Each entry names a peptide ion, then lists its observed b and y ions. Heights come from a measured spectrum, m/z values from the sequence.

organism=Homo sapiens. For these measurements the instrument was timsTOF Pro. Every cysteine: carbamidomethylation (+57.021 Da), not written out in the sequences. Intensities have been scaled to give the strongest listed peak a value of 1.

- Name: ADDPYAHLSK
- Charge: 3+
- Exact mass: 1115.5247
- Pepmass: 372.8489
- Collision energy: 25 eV
Peak m/z,rel. int.,Ion
234.14,0.353,y2
347.23,0.402,y3
408.22,0.598,y7^2+
465.74,0.787,y8^2+
484.29,0.729,y4
555.32,0.680,y5
718.39,1.000,y6
815.44,0.426,y7
930.47,0.303,y8
//

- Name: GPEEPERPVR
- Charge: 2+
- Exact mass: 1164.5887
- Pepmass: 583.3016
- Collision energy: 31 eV
Peak m/z,rel. int.,Ion
284.12,0.224,b3
371.24,0.224,y3
413.17,1.000,b4
510.22,0.203,b5
527.34,0.312,y4
639.26,0.474,b6
656.38,0.078,y5
753.44,0.422,y6
795.36,0.135,b7
991.48,0.146,b9
1011.52,0.141,y8
//

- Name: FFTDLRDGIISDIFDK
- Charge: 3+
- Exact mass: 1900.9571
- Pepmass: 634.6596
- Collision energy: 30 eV
Peak m/z,rel. int.,Ion
409.21,0.638,y3
522.29,0.517,y4
637.32,0.103,y5
696.38,1.000,y12^2+
724.35,0.509,y6
753.89,0.948,y13^2+
804.42,0.922,y14^2+
837.44,0.284,y7
877.95,0.905,y15^2+
878.43,0.388,b15^2+
895.43,0.448,b7
952.45,0.354,b8
1065.54,0.448,b9
1122.57,0.095,y10
1380.68,0.181,b12
//

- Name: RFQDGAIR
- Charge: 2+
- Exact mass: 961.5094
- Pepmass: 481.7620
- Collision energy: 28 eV
Peak m/z,rel. int.,Ion
304.18,0.583,b2
416.26,0.750,y4
531.29,0.194,y5
547.26,0.639,b4
604.28,0.250,b5
659.35,0.528,y6
675.32,1.000,b6
788.40,0.417,b7
806.42,0.435,y7
//

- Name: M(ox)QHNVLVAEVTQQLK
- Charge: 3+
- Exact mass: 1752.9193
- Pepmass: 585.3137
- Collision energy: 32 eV
Peak m/z,rel. int.,Ion
260.20,0.092,y2
370.18,0.527,b6^2+
388.26,0.130,y3
413.16,0.234,b3
419.72,0.322,b7^2+
455.23,0.146,b8^2+
516.31,0.121,y4
527.20,0.305,b4
569.29,0.163,b10^2+
617.36,1.000,y5
626.27,0.715,b5
716.43,0.343,y6
739.36,0.523,b6
804.41,0.188,b14^2+
838.42,0.347,b7
845.47,0.431,y7
909.46,0.410,b8
916.51,0.381,y8
1015.58,0.180,y9
1038.50,0.113,b9
//

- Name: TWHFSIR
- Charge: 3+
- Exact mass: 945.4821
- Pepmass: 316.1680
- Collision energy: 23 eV
Peak m/z,rel. int.,Ion
288.20,0.257,y2
330.18,0.505,y5^2+
375.24,0.667,y3
425.19,0.962,b3
522.30,1.000,y4
659.36,0.724,y5
//

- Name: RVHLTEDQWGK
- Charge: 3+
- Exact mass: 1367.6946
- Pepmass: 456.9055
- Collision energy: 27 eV
Peak m/z,rel. int.,Ion
256.18,0.281,b2
304.19,0.369,b5^2+
390.21,0.217,y3
393.24,1.000,b3
426.22,0.616,b7^2+
506.32,0.108,b4
518.27,0.424,y4
557.27,0.222,y9^2+
607.37,0.133,b5
633.30,0.502,y5
736.41,0.148,b6
762.34,0.291,y6
851.44,0.167,b7
863.39,0.301,y7
976.47,0.281,y8
979.50,0.113,b8
//

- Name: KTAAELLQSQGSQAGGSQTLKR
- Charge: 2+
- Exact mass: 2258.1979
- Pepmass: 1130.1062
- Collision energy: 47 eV
Peak m/z,rel. int.,Ion
372.22,0.750,b4
501.27,0.906,b5
517.35,0.156,y4
614.35,0.359,b6
645.40,0.672,y5
727.43,1.000,b7
789.46,0.578,y7
846.48,0.156,y8
855.49,0.484,b8
917.52,0.984,y9
1070.58,0.875,b10
1132.61,0.797,y11
1532.78,0.766,y15
1645.86,0.656,y16
//

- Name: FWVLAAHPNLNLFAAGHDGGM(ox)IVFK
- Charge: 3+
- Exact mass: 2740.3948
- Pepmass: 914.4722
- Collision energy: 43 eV
Peak m/z,rel. int.,Ion
294.18,0.215,y2
334.15,1.000,b2
433.22,0.688,b3
506.33,0.160,y4
510.25,0.569,y9^2+
538.76,0.750,y10^2+
546.31,0.160,b4
574.28,0.312,y11^2+
575.31,0.562,b10^2+
609.80,0.410,y12^2+
617.34,0.639,b5
632.34,0.646,b11^2+
683.33,0.306,y13^2+
688.38,0.396,b6
688.88,0.354,b12^2+
710.39,0.076,y6
739.88,0.424,y14^2+
767.41,0.549,y7
825.44,0.528,b7
833.45,0.347,b15^2+
861.96,0.292,b16^2+
882.44,0.167,y8
910.46,0.438,y17^2+
930.49,0.257,b17^2+
958.99,0.417,y18^2+
988.00,0.403,b18^2+
1019.50,0.139,y9
1027.52,0.278,y19^2+
1063.04,0.354,y20^2+
1076.52,0.396,y10
1098.55,0.417,y21^2+
1118.54,0.215,b21^2+
1147.56,0.083,y11
1155.10,0.354,y22^2+
1175.08,0.250,b22^2+
1204.63,0.306,y23^2+
1218.59,0.076,y12
1224.62,0.368,b23^2+
1297.67,0.507,y24^2+
1365.66,0.208,y13
1376.75,0.535,b12
//

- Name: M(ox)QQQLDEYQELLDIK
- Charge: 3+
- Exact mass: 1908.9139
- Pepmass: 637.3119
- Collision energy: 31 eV
Peak m/z,rel. int.,Ion
260.20,0.208,y2
375.22,0.408,y3
404.16,0.523,b3
429.75,0.984,y7^2+
488.31,0.415,y4
511.28,0.584,y8^2+
532.22,0.823,b4
601.39,0.477,y5
645.30,0.554,b5
730.43,1.000,y6
760.33,0.523,b6
858.49,0.154,y7
889.37,0.500,b7
1021.56,0.185,y8
1052.44,0.354,b8
1150.60,0.192,y9
1180.49,0.623,b9
//

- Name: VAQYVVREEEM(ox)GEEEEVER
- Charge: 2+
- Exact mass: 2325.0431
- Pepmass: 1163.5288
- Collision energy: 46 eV
Peak m/z,rel. int.,Ion
532.27,0.203,y4
661.32,0.915,y5
816.47,0.169,b7
1123.46,0.610,y9
1252.50,1.000,y10
//